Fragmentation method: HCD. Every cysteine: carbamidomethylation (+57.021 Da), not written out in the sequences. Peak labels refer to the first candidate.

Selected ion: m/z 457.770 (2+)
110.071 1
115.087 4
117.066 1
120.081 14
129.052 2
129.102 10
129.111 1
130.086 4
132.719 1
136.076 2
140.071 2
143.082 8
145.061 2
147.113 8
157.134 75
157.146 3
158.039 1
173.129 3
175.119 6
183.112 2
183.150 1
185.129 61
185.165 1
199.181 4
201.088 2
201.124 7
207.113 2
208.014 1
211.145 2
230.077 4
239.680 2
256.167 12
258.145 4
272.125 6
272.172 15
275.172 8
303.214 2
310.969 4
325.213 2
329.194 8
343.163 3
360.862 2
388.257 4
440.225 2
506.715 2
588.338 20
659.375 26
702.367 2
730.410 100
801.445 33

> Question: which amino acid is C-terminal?
Lysine, K.

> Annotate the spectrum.
115.09 [internal-AA-28], 129.10 [y1-18], 130.09 [y1-17], 143.08 [internal-AA], 147.11 [y1], 157.13 [a2], 185.13 [b2], 201.09 [internal-AE], 256.17 [b3], 258.15 [y2-17], 272.13 [internal-AAE], 275.17 [y2], 343.16 [internal-AAAE], 388.26 [y3], 588.34 [y5], 659.38 [y6], 730.41 [y7], 801.45 [y8]

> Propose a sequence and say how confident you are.
LAAAEALQK
Probability: 99%

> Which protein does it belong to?
Nicastrin (NCSTN, Q92542), residues 306 to 314.

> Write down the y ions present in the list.
y1, y2, y3, y5, y6, y7 and y8.

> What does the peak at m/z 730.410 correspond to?
The signal at m/z 730.410 is annotated y7: the last 7 residues (AAEALQK), charge 1+.

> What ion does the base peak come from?
m/z 730.410 is y7: the last 7 residues (AAEALQK), charge 1+.